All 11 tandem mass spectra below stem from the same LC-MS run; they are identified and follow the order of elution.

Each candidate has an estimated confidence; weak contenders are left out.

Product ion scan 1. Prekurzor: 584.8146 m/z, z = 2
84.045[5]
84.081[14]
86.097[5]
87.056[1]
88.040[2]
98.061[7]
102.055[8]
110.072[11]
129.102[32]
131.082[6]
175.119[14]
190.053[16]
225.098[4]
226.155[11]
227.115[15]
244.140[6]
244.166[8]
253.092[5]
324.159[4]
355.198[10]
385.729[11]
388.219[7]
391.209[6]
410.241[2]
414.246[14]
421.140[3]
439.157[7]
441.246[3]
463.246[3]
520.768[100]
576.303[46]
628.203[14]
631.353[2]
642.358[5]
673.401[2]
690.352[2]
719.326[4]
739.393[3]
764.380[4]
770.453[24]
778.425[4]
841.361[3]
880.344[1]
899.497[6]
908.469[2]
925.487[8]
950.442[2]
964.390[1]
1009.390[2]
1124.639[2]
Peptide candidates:
1) SRFFSRPSGK (90%)
Mods: none
Explained intensity: 31%
Backbone bonds with an ion: 4 of 9
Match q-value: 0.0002
Protein match: RRP12-like protein (Rrp12, Q6P5B0)
Peaks accounted for:
84.081 Imm-K-NH3
129.102 y1-H2O
227.115 b2-NH3
244.140 b2
388.219 y4
391.209 b3
463.246 y8++
576.303 precursor-NH3++
631.353 y6
764.380 b6-NH3
778.425 y7
908.469 y8-NH3
925.487 y8

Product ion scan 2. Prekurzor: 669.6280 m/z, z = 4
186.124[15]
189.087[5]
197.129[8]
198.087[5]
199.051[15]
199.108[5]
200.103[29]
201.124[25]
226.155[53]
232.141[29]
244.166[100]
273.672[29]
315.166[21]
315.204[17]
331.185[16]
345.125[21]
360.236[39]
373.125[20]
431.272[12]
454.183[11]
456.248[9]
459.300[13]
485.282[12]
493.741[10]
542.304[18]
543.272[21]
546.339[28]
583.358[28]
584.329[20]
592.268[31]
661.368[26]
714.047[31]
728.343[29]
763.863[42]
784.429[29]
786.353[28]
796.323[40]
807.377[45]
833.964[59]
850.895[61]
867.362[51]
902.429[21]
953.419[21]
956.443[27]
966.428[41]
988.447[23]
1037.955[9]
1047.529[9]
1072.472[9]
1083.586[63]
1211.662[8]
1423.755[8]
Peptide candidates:
1) VTNVNKQPKPTASVKPVQMEALAPK (90%)
Mods: none
Explained intensity: 29%
Backbone bonds with an ion: 7 of 24
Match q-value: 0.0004
Protein match: G2/mitotic-specific cyclin-B2 (Ccnb2, P30276)
Peaks accounted for:
201.124 b2
226.155 y2-H2O
244.166 y2
315.166 b3
315.204 y3
456.248 int PTASV
542.304 y10++
784.429 b7
833.964 y16++
1083.586 y10

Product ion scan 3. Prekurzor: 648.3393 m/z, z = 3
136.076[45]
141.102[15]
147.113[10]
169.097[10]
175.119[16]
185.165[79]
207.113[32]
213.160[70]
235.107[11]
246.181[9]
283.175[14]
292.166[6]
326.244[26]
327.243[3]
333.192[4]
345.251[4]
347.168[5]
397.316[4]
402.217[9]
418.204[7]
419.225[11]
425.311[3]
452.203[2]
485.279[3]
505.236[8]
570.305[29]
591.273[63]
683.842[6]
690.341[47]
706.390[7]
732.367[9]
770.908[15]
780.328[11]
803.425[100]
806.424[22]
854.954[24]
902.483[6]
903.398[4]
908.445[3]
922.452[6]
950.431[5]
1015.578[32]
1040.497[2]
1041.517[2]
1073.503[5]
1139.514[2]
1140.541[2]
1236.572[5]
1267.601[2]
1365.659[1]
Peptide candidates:
1) YAPAEGNRYDGIYKVVK (90%)
Mods: none
Explained intensity: 25%
Backbone bonds with an ion: 7 of 16
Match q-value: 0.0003
Protein match: E3 ubiquitin-protein ligase UHRF1 (Uhrf1, Q8VDF2)
Peaks accounted for:
136.076 Imm-Y
147.113 y1
207.113 a2
235.107 b2
246.181 y2
345.251 y3
570.305 y15+++
706.390 y12++
770.908 y13++
806.424 y14++
854.954 y15++

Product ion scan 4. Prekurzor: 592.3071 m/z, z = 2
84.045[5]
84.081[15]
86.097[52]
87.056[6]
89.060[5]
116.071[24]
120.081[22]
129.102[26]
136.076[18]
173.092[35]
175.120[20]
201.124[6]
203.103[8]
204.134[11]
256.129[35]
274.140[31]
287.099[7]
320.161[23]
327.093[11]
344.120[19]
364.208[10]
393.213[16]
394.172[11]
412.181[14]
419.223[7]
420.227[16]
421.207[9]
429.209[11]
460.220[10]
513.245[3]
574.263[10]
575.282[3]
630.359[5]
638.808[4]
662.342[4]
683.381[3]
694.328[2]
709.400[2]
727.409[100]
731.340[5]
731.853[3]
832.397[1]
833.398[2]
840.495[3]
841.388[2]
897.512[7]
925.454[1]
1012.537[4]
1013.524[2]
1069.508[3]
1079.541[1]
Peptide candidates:
1) NGDGLPSAVTPR (99%)
Mods: none
Explained intensity: 43%
Backbone bonds with an ion: 6 of 11
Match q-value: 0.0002
Protein match: Nucleoporin NUP188 (Nup188, Q6ZQH8)
Peaks accounted for:
86.097 Imm-L/I
87.056 a1
175.120 y1
256.129 int PSA
287.099 b3
327.093 b4-NH3
344.120 b4
364.208 y7++
630.359 y6
694.328 b8-H2O
709.400 y7-H2O
727.409 y7
840.495 y8
897.512 y9
1012.537 y10

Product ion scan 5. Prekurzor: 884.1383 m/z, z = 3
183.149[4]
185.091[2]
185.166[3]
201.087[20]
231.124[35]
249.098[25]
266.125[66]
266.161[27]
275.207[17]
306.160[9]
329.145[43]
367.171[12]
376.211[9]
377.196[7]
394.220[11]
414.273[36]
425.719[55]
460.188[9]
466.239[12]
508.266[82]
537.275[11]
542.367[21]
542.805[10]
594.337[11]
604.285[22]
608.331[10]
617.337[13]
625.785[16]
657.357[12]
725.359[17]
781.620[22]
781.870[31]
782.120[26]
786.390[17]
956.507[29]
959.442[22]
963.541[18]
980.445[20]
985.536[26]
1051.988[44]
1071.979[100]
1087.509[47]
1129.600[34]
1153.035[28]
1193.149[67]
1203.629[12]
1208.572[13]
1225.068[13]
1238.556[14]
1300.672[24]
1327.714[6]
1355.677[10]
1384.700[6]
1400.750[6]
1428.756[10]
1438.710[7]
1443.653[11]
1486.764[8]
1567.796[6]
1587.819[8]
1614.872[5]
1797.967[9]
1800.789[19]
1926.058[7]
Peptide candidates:
1) KHQTVASTPLTSVTDKVAENEPAVK (99%)
Mods: none
Explained intensity: 24%
Backbone bonds with an ion: 12 of 24
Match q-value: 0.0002
Protein match: Anillin (Anln, Q8K298)
Peaks accounted for:
266.161 b2
367.171 int HQT
376.211 b3-H2O
377.196 b3-NH3
394.220 b3
414.273 y4
466.239 int HQTV
542.805 y10++
594.337 b5
617.337 b12-H2O++
657.357 y6
786.390 y7
956.507 y9
1193.149 y23++
1300.672 y12
1486.764 y14
1587.819 y15
1797.967 y17
Further peaks fit a co-eluting peptide: AEQMASVQNAQRENAGDRADFWR, 3+, precursor 884.08. Ions: b2 201.087, b3 329.145, b4 460.188, y3 508.266, b17 1800.789

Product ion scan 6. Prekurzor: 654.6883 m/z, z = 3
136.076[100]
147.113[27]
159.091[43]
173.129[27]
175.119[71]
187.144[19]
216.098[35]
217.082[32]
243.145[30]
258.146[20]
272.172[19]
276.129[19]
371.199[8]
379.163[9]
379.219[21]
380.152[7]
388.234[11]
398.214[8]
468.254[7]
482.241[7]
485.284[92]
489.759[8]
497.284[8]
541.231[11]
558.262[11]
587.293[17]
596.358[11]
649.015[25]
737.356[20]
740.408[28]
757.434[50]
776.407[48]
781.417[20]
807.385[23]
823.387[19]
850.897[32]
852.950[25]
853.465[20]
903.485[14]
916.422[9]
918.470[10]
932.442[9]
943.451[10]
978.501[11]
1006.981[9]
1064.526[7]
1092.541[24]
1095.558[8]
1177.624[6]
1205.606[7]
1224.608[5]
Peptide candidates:
1) TRSAFSSLQNIPESLRR (90%)
Mods: none
Explained intensity: 26%
Backbone bonds with an ion: 6 of 16
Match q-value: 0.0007
Protein match: Protein Shroom3 (Shroom3, Q9QXN0)
Peaks accounted for:
175.119 y1
379.219 y6++
398.214 b4-H2O
489.759 b9++
649.015 precursor-NH3+++
737.356 b7
740.408 y6-NH3
757.434 y6
852.950 y15++
978.501 b9
1092.541 b10

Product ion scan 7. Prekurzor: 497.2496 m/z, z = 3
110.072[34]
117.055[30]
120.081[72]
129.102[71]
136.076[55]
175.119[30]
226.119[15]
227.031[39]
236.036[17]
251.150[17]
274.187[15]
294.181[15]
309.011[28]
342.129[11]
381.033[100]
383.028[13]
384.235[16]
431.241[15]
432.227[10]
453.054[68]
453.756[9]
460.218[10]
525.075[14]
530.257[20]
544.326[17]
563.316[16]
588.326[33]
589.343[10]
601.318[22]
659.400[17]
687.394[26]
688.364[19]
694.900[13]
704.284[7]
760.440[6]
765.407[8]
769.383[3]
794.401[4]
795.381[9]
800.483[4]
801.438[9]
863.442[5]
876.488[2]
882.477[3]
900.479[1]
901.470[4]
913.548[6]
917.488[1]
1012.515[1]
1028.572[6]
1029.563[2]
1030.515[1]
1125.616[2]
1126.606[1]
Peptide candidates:
1) [-17.0265]-QKGYEDEILHFK (99%)
Mods: cyclisation to pyroglutamate on the N-terminus
Explained intensity: 34%
Backbone bonds with an ion: 6 of 11
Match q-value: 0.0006
Protein match: DNA repair protein RAD50 (Rad50, P70388)
Peaks accounted for:
110.072 Imm-H
120.081 Imm-F
129.102 y1-H2O
136.076 Imm-Y
294.181 y2
431.241 y3
432.227 a4
460.218 b4
530.257 b9++
544.326 y4
704.284 b6
901.470 y7
1012.515 y8-H2O
1030.515 y8

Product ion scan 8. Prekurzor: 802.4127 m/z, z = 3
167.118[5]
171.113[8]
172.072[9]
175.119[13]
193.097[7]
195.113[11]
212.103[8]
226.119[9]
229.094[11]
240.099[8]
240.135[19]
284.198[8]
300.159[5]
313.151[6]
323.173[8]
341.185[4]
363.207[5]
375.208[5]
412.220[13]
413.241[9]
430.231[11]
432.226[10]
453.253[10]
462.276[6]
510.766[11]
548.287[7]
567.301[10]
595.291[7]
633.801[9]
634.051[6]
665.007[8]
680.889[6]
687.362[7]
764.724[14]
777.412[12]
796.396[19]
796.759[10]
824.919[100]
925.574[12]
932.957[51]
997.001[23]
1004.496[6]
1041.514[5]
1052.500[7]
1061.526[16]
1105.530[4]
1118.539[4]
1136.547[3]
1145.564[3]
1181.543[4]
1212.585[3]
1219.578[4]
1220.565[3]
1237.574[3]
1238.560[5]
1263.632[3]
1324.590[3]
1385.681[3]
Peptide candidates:
1) LGIEKTDPTTLTDDEINRFAR (90%)
Mods: none
Explained intensity: 44%
Backbone bonds with an ion: 9 of 20
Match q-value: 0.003
Protein match: C-1-tetrahydrofolate synthase, cytoplasmic (Mthfd1, Q922D8)
Peaks accounted for:
171.113 b2
175.119 y1
284.198 b3
413.241 b4
453.253 y7++
510.766 y8++
764.724 y20+++
824.919 y14++
932.957 y16++
997.001 y17++
1061.526 y18++
1219.578 y10-NH3

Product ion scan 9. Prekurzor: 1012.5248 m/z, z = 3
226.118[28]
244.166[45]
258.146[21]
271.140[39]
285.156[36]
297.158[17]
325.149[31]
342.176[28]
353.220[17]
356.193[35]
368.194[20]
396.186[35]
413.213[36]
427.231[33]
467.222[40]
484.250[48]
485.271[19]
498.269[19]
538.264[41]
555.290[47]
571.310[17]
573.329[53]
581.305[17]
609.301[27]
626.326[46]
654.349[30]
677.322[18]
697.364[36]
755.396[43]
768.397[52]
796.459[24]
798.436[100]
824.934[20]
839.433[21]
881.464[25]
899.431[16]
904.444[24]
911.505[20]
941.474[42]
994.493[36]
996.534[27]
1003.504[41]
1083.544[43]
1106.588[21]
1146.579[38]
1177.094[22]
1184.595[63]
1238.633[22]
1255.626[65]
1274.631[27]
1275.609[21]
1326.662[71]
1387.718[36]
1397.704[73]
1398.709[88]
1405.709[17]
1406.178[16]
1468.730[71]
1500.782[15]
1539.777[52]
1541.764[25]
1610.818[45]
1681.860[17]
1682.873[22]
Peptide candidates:
1) LLSEDVKSYYTVHLLQLENINTGETR (90%)
Mods: none
Explained intensity: 15%
Backbone bonds with an ion: 7 of 25
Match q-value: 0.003
Protein match: Tyrosine-protein phosphatase non-receptor type 2 (Ptpn2, Q06180)
Peaks accounted for:
677.322 y6
768.397 b13++
824.934 b14++
881.464 b15++
904.444 y8
1146.579 y10
1274.631 y11
1387.718 y12
1398.709 b12
1500.782 y13
Further peaks fit a co-eluting peptide: QAAAAAAAAAATAAWTGTTFTK, 2+, precursor 1012.02. Ions: b3 271.140, b4 342.176, b5 413.213, b6 484.250, b7 555.290, b8 626.326, y6 654.349, b9 697.364, y7 755.396, b11 839.433, y8 941.474, y10 1083.544, y11 1184.595, y12 1255.626, y13 1326.662, y14 1397.704, y16 1539.777, y17 1610.818, y18 1681.860

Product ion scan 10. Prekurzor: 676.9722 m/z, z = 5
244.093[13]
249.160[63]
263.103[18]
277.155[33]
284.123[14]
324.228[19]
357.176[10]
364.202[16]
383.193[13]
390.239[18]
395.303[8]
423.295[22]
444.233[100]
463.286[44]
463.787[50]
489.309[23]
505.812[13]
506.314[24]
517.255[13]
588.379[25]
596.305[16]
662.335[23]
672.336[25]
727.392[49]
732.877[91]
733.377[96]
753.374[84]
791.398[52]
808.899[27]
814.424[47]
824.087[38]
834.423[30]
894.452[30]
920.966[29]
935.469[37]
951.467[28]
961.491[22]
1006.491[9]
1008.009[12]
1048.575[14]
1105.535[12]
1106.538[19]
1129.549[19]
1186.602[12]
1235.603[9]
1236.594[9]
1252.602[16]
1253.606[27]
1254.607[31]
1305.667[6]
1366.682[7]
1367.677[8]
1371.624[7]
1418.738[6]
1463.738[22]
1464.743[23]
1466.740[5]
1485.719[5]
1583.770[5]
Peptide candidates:
1) YILVVPLIVINELDGLAKGQETDHRAGGYAR (90%)
Mods: none
Explained intensity: 43%
Backbone bonds with an ion: 11 of 30
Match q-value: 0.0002
Protein match: Telomerase-binding protein EST1A (Smg6, P61406)
Peaks accounted for:
249.160 a2
277.155 b2
324.228 int PLI
357.176 int INE
390.239 b3
423.295 int VPLI
444.233 y8++
489.309 b4
588.379 b5
596.305 y17+++
672.336 y19+++
733.377 y7-NH3
753.374 y21+++
808.899 y15++
824.087 y23+++
951.467 y18++
1008.009 y19++
1129.549 y21++
Further peaks fit a co-eluting peptide: ATENDIYNFFSPLNPMR, 3+, precursor 676.99. Ions: y4 517.255, y6 727.392, y7 814.424, y8 961.491

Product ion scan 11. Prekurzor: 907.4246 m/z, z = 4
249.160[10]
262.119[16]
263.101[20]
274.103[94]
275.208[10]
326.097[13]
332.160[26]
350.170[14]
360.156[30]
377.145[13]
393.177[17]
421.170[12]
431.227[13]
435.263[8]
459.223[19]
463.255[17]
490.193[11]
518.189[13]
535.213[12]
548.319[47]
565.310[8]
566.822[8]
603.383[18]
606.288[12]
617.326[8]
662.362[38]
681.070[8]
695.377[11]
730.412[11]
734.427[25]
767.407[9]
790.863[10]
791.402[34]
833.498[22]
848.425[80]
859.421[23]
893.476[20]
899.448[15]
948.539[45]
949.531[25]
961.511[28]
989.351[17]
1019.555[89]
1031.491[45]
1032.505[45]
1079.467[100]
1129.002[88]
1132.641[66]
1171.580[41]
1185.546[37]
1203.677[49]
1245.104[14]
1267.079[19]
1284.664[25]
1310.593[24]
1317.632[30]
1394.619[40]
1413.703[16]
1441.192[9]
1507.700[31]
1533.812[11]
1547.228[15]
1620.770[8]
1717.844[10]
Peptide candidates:
1) SADFNPDFVFTEKEGMYDGSWALADVMSQLKK (90%)
Mods: none
Explained intensity: 36%
Backbone bonds with an ion: 13 of 31
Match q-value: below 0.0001
Protein match: Probable ATP-dependent RNA helicase DDX27 (Ddx27, Q921N6)
Peaks accounted for:
274.103 b3
275.208 y2
360.156 int PDF
377.145 int DFN
393.177 a4
421.170 b4
459.223 int PDFV
518.189 b5-NH3
535.213 b5
566.822 y10++
603.383 y5
606.288 int PDFVF
695.377 y12++
734.427 y6
767.407 y14++
833.498 y7
1019.555 y9
1031.491 y27+++
1132.641 y10
1203.677 y11
1317.632 y23++
1533.812 y14

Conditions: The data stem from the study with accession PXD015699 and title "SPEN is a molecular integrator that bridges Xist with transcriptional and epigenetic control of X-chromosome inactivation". Species of origin: Mus musculus. The sample: material: nuclear extract; extract: GFP-trap immunoprecipitate. The digestion used trypsin. Data were collected with HCD fragmentation on Q Exactive HF-X.